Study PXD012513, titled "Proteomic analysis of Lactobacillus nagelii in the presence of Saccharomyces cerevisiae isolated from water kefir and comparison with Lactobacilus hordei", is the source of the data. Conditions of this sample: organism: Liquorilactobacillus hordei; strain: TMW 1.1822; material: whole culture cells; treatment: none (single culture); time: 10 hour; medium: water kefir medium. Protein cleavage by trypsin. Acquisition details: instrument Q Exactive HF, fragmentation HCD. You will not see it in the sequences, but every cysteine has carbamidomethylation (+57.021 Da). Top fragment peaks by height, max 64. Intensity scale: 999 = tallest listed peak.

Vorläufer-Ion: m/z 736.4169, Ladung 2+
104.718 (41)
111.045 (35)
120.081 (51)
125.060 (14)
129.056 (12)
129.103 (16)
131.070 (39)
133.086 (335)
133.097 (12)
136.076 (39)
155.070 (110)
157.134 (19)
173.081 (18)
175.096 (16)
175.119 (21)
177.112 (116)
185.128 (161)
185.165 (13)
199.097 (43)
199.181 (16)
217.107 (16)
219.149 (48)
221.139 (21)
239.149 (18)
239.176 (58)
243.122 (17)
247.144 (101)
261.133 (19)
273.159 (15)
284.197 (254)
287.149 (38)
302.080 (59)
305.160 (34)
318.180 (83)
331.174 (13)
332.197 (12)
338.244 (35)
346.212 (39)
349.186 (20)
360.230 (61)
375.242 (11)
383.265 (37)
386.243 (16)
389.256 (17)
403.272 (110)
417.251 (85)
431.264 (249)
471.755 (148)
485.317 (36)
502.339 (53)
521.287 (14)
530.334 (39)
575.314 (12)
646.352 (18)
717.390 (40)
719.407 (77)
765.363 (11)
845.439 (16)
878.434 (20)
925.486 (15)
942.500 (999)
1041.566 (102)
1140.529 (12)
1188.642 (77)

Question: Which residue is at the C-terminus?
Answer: R, arginine.

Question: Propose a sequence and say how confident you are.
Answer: {"LAVFVPQAAAETVR": "99%"}

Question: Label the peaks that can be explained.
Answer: 942.500: y9; 284.197: b3; 431.264: b4; 185.128: b2; 471.755: y9²⁺; 403.272: a4; 1041.566: y10; 247.144: int VF; 417.251: int AVFV; 318.180: int AVF; 1188.642: y11; 502.339: a5; 120.081: Imm-F; 219.149: int VF-CO; 717.390: y7; 346.212: int VFV; 530.334: b5; 175.119: y1; 157.134: a2; 646.352: y6; 845.439: y8; 521.287: y10²⁺; 575.314: y5

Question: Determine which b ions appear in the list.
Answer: b2, b3, b4 and b5.

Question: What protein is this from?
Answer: GTP cyclohydrolase 1 type 2 homolog (BSQ49_06475, A0A3S6QU78, Liquorilactobacillus hordei), residues 137 to 150.

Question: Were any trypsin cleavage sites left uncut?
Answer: No missed sites.